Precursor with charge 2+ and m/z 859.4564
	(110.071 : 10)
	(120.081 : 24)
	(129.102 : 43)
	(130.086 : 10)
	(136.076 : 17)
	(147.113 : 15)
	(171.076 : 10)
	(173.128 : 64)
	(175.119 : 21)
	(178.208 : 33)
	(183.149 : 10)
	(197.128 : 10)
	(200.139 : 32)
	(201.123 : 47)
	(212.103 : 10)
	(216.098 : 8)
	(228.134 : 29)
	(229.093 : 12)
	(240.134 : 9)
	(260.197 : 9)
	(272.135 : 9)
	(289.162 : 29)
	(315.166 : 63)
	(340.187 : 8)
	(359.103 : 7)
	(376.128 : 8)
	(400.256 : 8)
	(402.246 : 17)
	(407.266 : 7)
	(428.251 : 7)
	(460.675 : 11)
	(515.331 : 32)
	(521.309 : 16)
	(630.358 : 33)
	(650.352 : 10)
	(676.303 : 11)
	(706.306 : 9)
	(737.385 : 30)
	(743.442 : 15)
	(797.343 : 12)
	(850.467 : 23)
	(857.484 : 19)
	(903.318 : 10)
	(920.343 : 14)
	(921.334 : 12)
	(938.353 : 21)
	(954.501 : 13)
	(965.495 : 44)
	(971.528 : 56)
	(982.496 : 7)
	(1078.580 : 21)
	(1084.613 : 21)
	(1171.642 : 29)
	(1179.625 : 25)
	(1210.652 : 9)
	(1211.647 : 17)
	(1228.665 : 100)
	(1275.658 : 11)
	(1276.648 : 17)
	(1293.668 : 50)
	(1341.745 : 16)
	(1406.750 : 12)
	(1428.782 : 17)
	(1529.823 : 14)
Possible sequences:
  FN(deam)KIKDNNIDLINR (80%)
  FNKIKDNNIDLINR via the M+1 peak (5%)
A deamidated peptide is hard to tell from a heavier isotope of the unmodified one.
Neutral mass: 1716.898 Da
Ions assigned, assuming the first: 120.081 immonium F, 175.119 y1, 272.135 y2-NH3, 289.162 y2, 402.246 y3, 515.331 y4, 630.358 y5, 743.442 y6, 850.467 precursor-H2O++, 857.484 y7, 954.501 y8-NH3, 971.528 y8

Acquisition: This one is from Borreliella burgdorferi. Recorded for this sample: run type: fraction series; strain: B31-5A4; extract: total proteome, high pH reversed-phase fractionation; fraction: fraction 5.